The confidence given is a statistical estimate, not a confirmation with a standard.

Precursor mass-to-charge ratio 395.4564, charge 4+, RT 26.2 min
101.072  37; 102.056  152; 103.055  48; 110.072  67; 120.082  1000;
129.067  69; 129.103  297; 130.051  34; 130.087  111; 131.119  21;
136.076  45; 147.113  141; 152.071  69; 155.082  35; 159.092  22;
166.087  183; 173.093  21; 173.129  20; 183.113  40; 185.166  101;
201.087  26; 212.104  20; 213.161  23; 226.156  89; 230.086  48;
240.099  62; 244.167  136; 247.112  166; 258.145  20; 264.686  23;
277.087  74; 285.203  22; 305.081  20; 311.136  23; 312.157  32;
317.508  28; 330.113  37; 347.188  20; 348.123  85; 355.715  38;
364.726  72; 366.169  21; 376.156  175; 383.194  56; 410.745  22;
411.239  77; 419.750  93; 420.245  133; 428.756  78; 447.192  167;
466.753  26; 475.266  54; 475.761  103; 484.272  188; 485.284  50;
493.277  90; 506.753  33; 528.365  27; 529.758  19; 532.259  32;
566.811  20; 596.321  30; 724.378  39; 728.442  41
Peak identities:
101.072: Q immonium
102.056: E immonium
120.082: F immonium
129.103: y1-H2O+
130.087: y1-NH3+
147.113: y1+
173.093: internal EA-CO
183.113: b2-CH4SO+
201.087: internal EA
226.156: y2-H2O+
244.167: y2+
247.112: b2+
264.686: y4++
277.087: internal M[Oxidation]E
285.203: internal RK
312.157: b3-CH4SO+
330.113: internal M[Oxidation]EA-H2O
348.123: internal M[Oxidation]EA
364.726: y6++
376.156: b3+
383.194: b4-CH4SO+
419.750: y7-H2O++
420.245: y7-NH3++
428.756: y7++
447.192: b4+
484.272: y8-H2O++
485.284: internal AERK
493.277: y8++
528.365: y4+
566.811: y9++
728.442: y6+
Sequences that fit:
* VM[Oxidation]EAFEQAERKPK [confident]
Modified residues: oxidation on M2 | Precursor mass error: +5.9 ppm | Bond coverage: 9 of 12 | Taxon: Homo sapiens | Stretches of unproven order: V1-M2, A8-E9, R10-K11

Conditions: The sample material stems from Homo sapiens. Sample conditions: method: Q Exactive, LC-MS/MS. The digestion used trypsin. Fragmentation was done with HCD.